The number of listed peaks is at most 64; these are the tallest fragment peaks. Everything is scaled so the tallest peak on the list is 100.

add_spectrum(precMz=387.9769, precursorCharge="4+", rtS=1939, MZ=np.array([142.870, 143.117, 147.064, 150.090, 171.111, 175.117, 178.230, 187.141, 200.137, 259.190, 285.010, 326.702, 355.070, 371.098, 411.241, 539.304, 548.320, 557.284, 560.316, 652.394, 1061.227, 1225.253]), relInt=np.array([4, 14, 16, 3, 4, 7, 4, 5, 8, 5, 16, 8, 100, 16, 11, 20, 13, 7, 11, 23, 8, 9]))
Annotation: 175.117 = y1, 411.241 = y3, 539.304 = y4, 652.394 = y5, 326.702 = y5^2+, 200.137 = b2, 557.284 = b5
Suggested sequence: AKVEEAVAVLQVHR
Estimated probability: 90%
Share of listed intensity explained: 27%; Cleavages seen: 6 of 13; Source protein: Polyadenylate-binding protein (pAbp, P21187); Position in protein: 615-628; Organism: Drosophila melanogaster; Neutral mass: 1547.878 Da

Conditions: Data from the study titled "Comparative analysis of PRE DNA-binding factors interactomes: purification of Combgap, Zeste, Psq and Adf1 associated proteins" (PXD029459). Taxonomy: Drosophila melanogaster. S2 nuclear extract immunoprecipitated with antibody-coupled protein A Sepharose, SDS elution, TCA precipitation, SDC reduction/alkylation, trypsin digestion, SDB-RPS StageTip cleanup; nanoLC C18 reverse phase, Orbitrap Fusion Lumos, DDA with HCD. Recorded for this sample: strain: S2 cells; material: nuclear extract; extract: immunoprecipitation eluate. The protease here was trypsin. What were the spectra measured on? Orbitrap Fusion Lumos.